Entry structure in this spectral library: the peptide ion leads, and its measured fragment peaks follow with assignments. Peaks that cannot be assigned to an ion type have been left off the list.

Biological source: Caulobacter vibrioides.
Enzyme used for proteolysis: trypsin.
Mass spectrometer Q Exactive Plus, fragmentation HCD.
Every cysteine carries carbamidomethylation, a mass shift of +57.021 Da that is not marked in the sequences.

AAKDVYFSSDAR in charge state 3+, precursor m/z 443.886
112.087	1	imm. R-NH3
115.087	4	a2
120.081	100	imm. F
136.076	45	imm. Y
143.082	3	b2
147.077	2	internal SS-CO
157.061	1	internal SS-H2O
158.092	4	y1-NH3
175.072	2	internal SS
175.119	10	y1
187.107	3	internal DV-CO
200.139	2	internal AK
203.066	1	internal SD
207.113	3	internal FS-CO
215.102	2	internal DV
229.130	4	y2-NH3
235.107	2	internal FS
244.129	3	internal KD
246.156	62	y2
271.176	2	b3
290.098	2	internal SSD
315.166	1	internal AKD
343.198	3	internal KDV
344.158	2	y3-NH3
361.182	7	y3
368.192	2	b4-H2O
378.166	2	internal DVY
386.202	8	b4
431.188	1	y4-NH3
448.214	14	y4
457.276	3	a5
485.271	12	b5
517.237	2	y5-H2O
518.223	1	y5-NH3
535.247	38	y5
620.338	2	a6
648.334	13	b6
664.303	4	y6-H2O
682.315	11	y6
Conf.: almost certain